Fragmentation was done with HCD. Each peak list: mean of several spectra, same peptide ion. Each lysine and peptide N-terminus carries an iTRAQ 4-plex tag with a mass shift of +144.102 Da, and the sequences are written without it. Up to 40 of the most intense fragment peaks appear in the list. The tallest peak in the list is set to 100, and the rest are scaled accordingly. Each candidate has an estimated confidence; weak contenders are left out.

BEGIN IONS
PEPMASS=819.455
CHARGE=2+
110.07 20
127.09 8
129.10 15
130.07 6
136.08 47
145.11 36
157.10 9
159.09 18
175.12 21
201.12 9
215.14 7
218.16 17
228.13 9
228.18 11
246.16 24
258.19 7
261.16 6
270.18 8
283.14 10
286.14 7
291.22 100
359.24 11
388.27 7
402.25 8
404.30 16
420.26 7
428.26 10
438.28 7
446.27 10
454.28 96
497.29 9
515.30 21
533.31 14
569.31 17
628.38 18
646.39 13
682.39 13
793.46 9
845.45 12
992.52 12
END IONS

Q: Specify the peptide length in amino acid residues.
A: Residue count: 11.

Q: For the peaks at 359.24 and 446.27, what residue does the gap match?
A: The gap comes to 87.03. The residue that fits is serine (S), residue mass 87.03.

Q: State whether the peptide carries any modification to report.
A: No, nothing to report.

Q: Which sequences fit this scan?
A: TLSSLFYLDYK [very high, 99%]

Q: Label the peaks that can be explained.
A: 136.08 = imm. Y | 145.11 = intact tag | 201.12 = internal LS | 218.16 = a1 | 246.16 = b1 | 261.16 = internal LF | 291.22 = y1 | 359.24 = b2 | 428.26 = b3-H2O | 446.27 = b3 | 454.28 = y2 | 515.30 = b4-H2O | 533.31 = b4 | 569.31 = y3 | 628.38 = b5-H2O | 646.39 = b5 | 682.39 = y4 | 793.46 = b6 | 845.45 = y5 | 992.52 = y6

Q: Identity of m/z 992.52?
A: Ion: y6. m/z: 992.52. Corresponds to the last 6 residues (FYLDYK), charge 1+.

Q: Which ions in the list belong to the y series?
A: y1, y2, y3, y4, y5 and y6.

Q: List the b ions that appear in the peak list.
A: b1, b2, b3, b4, b5 and b6.